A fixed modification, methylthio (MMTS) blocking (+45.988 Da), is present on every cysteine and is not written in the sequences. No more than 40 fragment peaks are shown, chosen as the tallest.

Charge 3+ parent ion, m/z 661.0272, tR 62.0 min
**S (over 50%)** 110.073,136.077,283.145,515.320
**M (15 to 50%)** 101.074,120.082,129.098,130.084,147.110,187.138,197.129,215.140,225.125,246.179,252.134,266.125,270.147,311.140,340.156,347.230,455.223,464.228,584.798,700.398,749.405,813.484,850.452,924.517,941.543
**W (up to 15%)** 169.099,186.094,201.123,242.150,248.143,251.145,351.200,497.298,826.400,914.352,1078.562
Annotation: y2 = 246.179, y3 = 347.230, y5 = 515.320, y7 = 700.398, y8 = 813.484, y9 = 941.543, b2 = 311.140, b6 = 826.400, b7^2 = 464.228, b9^2 = 584.798, y1-17 = 130.084, y4-17^2 = 201.123, y9-17 = 924.517, b7-18^2 = 455.223, a2 = 283.145, internal PA = 169.099, internal TI-18 = 197.129, internal TI = 215.140, internal IQ = 242.150, internal PAT-18 = 252.134, internal HQ = 266.125, internal PAT = 270.147, immonium H = 110.073, immonium F = 120.082, immonium Y = 136.077
Best match: YFLHQHTIQLGQPATVK [very strong]
Mods: none; Calculated mass: 1980.0581 Da; Error: +0.8 ppm; Intensity explained: 73%; Cleavages seen: 9 of 16

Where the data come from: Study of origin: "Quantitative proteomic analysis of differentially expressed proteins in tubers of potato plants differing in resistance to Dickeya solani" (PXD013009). This sample is of Solanum tuberosum origin. Recorded for this sample: material: tuber tissue. Proteolytic enzyme: trypsin. For these measurements the instrument was Q Exactive.